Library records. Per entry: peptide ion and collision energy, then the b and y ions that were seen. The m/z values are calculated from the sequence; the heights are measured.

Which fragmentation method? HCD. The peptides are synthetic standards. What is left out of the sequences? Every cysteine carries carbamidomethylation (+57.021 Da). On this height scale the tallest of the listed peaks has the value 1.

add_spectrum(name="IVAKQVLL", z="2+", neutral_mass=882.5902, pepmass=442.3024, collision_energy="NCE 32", mz=[132.102,213.160,245.186,270.679,284.197,320.213,344.254,412.292,472.313,540.350,600.408,639.419,671.445,752.503,770.513], abundance=[0.609,0.726,0.270,0.029,0.077,0.034,0.006,0.220,0.082,1.000,0.118,0.993,0.408,0.110,0.111], annotation=["y1","b2","y2","b5 2+","b3","b6 2+","y3","b4","y4","b5","y5","b6","y6","b7","y7"])

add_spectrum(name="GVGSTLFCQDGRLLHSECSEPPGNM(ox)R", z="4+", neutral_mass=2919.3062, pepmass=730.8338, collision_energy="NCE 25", mz=[157.097,175.119,214.119,295.639,301.151,344.166,402.198,493.219,515.282,532.218,590.271,619.289,619.969,673.312,687.324,700.318,708.785,745.337,753.661,802.684,816.367,840.379,874.062,903.072,903.399,916.072,922.079,928.431,929.449,985.944,1063.430,1117.502,1129.989,1192.472,1203.523,1279.504], abundance=[0.396,0.013,0.102,0.049,0.071,0.731,0.025,0.024,0.027,0.013,0.242,0.038,0.020,0.043,0.559,0.027,0.064,0.017,0.092,0.298,0.039,0.194,0.229,0.129,0.232,0.118,1.000,0.023,0.019,0.019,0.028,0.200,0.028,0.019,0.018,0.031], annotation=["b2","y1","b3","y5 2+","b4","y6 2+","b5","y4","b6","y9 2+","y5","y16 3+","b17 3+","b18 3+","y6","y18 3+","y12 2+","b20 3+","y19 3+","y20 3+","y7","y21 3+","y22 3+","y23 3+","y8","b25 3+","y24 3+","y16 2+","b17 2+","y17 2+","y9","b20 2+","y19 2+","y10","y20 2+","y11"])

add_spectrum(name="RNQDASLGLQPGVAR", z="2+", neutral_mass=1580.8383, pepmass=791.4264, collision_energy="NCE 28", mz=[175.119,246.156,271.151,393.199,399.210,421.709,499.293,499.299,514.237,585.274,627.357,672.306,740.441,785.390,797.463,842.411,910.547,955.496,997.579,1068.616,1083.554,1183.643,1237.628,1311.702,1336.697,1407.734,1425.745], abundance=[0.292,0.027,0.020,0.023,0.038,0.019,0.132,0.132,1.000,0.050,0.042,0.037,0.020,0.064,0.090,0.075,0.028,0.103,0.046,0.696,0.285,0.034,0.027,0.034,0.035,0.103,0.129], annotation=["y1","y2","b2","b7 2+","b3","b8 2+","y10 2+","y5","b4","b5","y6","b6","y7","b7","y8","b8","y9","b9","y10","y11","b10","y12","b12","y13","b13","b14","y14"])

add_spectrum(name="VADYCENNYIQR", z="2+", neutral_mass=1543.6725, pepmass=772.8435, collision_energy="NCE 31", mz=[171.113,175.119,286.140,303.178,416.262,449.203,548.746,579.325,609.234,630.277,693.368,723.309,738.276,807.411,852.319,936.453,966.362,1096.484,1129.426,1242.510,1259.547,1374.574,1445.611], abundance=[0.338,0.270,0.810,0.437,0.394,0.064,0.143,0.281,0.034,0.056,0.280,0.012,0.020,0.624,0.018,0.858,0.015,1.000,0.025,0.027,0.307,0.361,0.088], annotation=["b2","y1","b3","y2","y3","b4","y8 2+","y4","b5","y9 2+","y5","y11 2+","b6","y6","b7","y7","b8","y8","b9","b10","y9","y10","y11"])

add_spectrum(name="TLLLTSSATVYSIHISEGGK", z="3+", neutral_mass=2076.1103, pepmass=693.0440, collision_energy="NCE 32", mz=[147.113,204.134,215.139,261.156,328.223,364.190,390.198,441.307,464.248,477.230,542.355,545.780,590.314,595.314,645.838,681.357,724.873,727.373,768.389,818.912,840.457,875.455,927.489,931.997,1090.553,1189.621,1290.669,1361.706,1448.738,1535.770,1636.818], abundance=[0.074,0.023,1.000,0.137,0.381,0.027,0.039,0.040,0.014,0.241,0.012,0.069,0.125,0.040,0.076,0.070,0.086,0.315,0.120,0.223,0.133,0.095,0.275,0.049,0.487,0.164,0.157,0.060,0.049,0.048,0.023], annotation=["y1","y2","b2","y3","b3","y7 2+","y4","b4","y9 2+","y5","b5","y10 2+","y6","y11 2+","y12 2+","y13 2+","y14 2+","y7","y15 2+","y16 2+","y8","y17 2+","y9","y18 2+","y10","y11","y12","y13","y14","y15","y16"])

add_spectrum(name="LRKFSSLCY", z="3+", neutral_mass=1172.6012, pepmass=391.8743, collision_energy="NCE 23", mz=[182.081,270.192,342.112,360.214,398.287,416.756,496.771,545.356,632.388,719.420,832.504], abundance=[1.000,0.053,0.073,0.049,0.022,0.440,0.826,0.021,0.071,0.065,0.076], annotation=["y1","b2","y2","b6 2+","b3","b7 2+","b8 2+","b4","b5","b6","b7"])

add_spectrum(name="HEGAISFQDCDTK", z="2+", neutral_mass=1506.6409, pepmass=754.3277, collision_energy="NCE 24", mz=[147.113,248.160,267.109,324.130,363.187,395.167,508.251,523.218,557.248,595.283,638.245,681.275,685.798,742.352,766.304,870.410,913.372,985.437,1000.404,1113.488,1145.468,1184.525,1241.547,1260.495,1361.543,1370.589], abundance=[0.083,0.447,0.757,0.048,0.037,0.290,0.382,0.213,0.031,0.086,0.109,0.017,0.045,0.053,0.084,0.078,0.131,0.184,0.520,0.250,0.022,0.080,1.000,0.359,0.080,0.288], annotation=["y1","y2","b2","b3","y3","b4","b5","y4","y9 2+","b6","y5","b12 2+","y12 2+","b7","y6","b8","y7","b9","y8","y9","b10","y10","y11","b11","b12","y12"])

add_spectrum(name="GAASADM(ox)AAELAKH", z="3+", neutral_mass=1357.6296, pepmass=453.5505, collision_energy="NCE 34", mz=[129.066,156.077,178.108,200.103,234.650,284.172,287.135,299.171,334.690,355.209,358.172,370.208,443.726,468.293,473.199,501.240,536.758,580.274,597.336,615.793,620.234,668.373,739.410,886.445,1001.472,1072.509], abundance=[0.676,1.000,0.001,0.133,0.016,0.178,0.030,0.005,0.024,0.153,0.011,0.024,0.102,0.114,0.010,0.121,0.085,0.087,0.115,0.028,0.005,0.156,0.135,0.029,0.030,0.009], annotation=["b2","y1","y3 2+","b3","y4 2+","y2","b4","y5 2+","y6 2+","y3","b5","y7 2+","y8 2+","y4","b6","y9 2+","y10 2+","y11 2+","y5","y12 2+","b7","y6","y7","y8","y9","y10"])

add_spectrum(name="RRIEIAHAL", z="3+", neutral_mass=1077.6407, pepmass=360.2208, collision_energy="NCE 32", mz=[132.102,157.108,203.139,278.172,313.210,334.714,340.198,370.232,411.235,438.762,474.280,555.336,668.420,739.457], abundance=[0.189,0.025,0.098,0.460,0.021,0.268,0.010,1.000,0.012,0.391,0.028,0.036,0.069,0.229], annotation=["y1","b2 2+","y2","b4 2+","b2","b5 2+","y3","b6 2+","y4","b7 2+","b8 2+","b4","b5","b6"])

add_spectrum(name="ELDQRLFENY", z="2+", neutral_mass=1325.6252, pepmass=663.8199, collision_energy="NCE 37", mz=[182.081,243.134,296.124,378.206,425.167,486.219,572.235,642.321,755.405,841.420,902.473,969.479,1031.516,1084.506,1145.559,1197.590], abundance=[1.000,0.155,0.398,0.011,0.017,0.022,0.027,0.823,0.322,0.205,0.365,0.513,0.583,0.596,0.194,0.037], annotation=["y1","b2","y2","b6 2+","y3","b4","y4","b5","b6","y6","b7","y7","b8","y8","b9","y9"])

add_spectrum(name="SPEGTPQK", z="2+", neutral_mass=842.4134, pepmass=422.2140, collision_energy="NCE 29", mz=[147.113,185.092,275.171,314.135,372.224,378.698,473.272,530.293,659.336,697.315,756.389], abundance=[0.197,0.252,0.014,0.059,0.295,1.000,0.026,0.247,0.494,0.062,0.041], annotation=["y1","b2","y2","b3","y3","y7 2+","y4","y5","y6","b7","y7"])

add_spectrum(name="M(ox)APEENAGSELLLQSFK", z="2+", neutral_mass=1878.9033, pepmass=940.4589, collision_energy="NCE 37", mz=[147.113,219.080,294.181,316.133,381.213,509.272,622.356,735.440,848.524,977.567,1064.599,1121.620,1192.657,1306.700,1435.743,1564.785,1661.838], abundance=[0.412,0.522,0.461,0.146,1.000,0.635,0.996,0.509,0.356,0.167,0.254,0.614,0.275,0.210,0.154,0.058,0.080], annotation=["y1","b2","y2","b3","y3","y4","y5","y6","y7","y8","y9","y10","y11","y12","y13","y14","y15"])

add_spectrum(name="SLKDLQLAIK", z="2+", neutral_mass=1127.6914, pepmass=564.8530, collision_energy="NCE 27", mz=[147.113,201.123,260.197,329.218,331.234,343.198,399.740,435.258,444.245,444.318,464.795,491.800,521.337,557.329,572.377,798.472,800.488,869.509,928.583,982.593], abundance=[0.200,0.132,0.116,0.028,0.073,0.008,0.040,0.048,0.090,0.051,1.000,0.006,0.104,0.050,0.070,0.052,0.510,0.133,0.328,0.103], annotation=["y1","b2","y2","b3","y3","b6 2+","b7 2+","b8 2+","b4","y4","y8 2+","b9 2+","y9 2+","b5","y5","b7","y7","b8","y8","b9"])

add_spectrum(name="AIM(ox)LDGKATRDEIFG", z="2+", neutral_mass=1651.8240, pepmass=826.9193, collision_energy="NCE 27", mz=[185.128,223.108,332.164,336.192,445.248,537.292,547.285,560.275,594.806,604.799,617.296,659.327,661.341,715.869,734.859,736.362,745.391,789.403,791.401,816.428,837.410,908.447,1036.542,1093.564,1208.591,1317.647,1321.675,1430.731,1468.710], abundance=[0.338,0.289,0.941,0.038,0.142,0.050,0.075,0.191,0.145,0.034,0.055,0.785,0.132,1.000,0.759,0.091,0.041,0.516,0.087,0.093,0.205,0.524,0.117,0.636,0.535,0.058,0.456,0.051,0.076], annotation=["b2","y2","b3","y3","b4","b10 2+","y10 2+","b5","b11 2+","y11 2+","b6","b12 2+","y12 2+","b13 2+","y13 2+","y6","b7","b14 2+","y14 2+","b8","y7","y8","y9","y10","y11","b12","y12","b13","y13"])